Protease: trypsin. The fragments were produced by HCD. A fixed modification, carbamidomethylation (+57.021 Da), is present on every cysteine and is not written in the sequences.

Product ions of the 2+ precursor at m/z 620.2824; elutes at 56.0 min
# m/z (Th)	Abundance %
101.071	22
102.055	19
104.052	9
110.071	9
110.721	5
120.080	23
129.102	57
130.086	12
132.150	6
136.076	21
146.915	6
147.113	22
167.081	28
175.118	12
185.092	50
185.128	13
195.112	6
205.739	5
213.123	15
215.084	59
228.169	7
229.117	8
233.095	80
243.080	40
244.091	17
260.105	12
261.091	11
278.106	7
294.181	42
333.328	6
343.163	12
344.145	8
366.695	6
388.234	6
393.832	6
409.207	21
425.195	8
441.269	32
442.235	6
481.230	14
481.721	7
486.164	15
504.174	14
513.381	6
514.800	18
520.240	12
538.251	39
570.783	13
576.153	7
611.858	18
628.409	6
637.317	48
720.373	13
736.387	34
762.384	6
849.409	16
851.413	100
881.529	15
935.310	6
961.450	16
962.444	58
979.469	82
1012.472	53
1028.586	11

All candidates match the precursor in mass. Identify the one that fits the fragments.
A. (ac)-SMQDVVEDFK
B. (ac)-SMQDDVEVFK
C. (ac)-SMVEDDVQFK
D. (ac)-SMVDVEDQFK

Choice A ((ac)-SMQDVVEDFK). Per candidate, the matched b and y ions number 10 for A, 7 for B, 4 for C and 4 for D.

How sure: 99%
Assignments: 851.413 [y7] | 979.469 [y8] | 233.095 [a2] | 962.444 [y8-NH3] | 129.102 [y1-H2O] | 637.317 [y5] | 294.181 [y2] | 243.080 [b2-H2O] | 538.251 [y4] | 736.387 [y6] | 120.080 [immonium F] | 147.113 [y1] | 101.071 [immonium Q] | 409.207 [y3] | 102.055 [a1] | 244.091 [internal QD] | 486.164 [b4-H2O] | 504.174 [b4] | 481.230 [y8-H2O 2+] | 130.086 [y1-NH3] | 260.105 [internal MQ] | 520.240 [y4-H2O] | 343.163 [internal QDV] | 261.091 [b2] | 104.052 [immonium M] | 344.145 [internal VED] | 229.117 [internal VE] | 481.721 [y8-NH3 2+]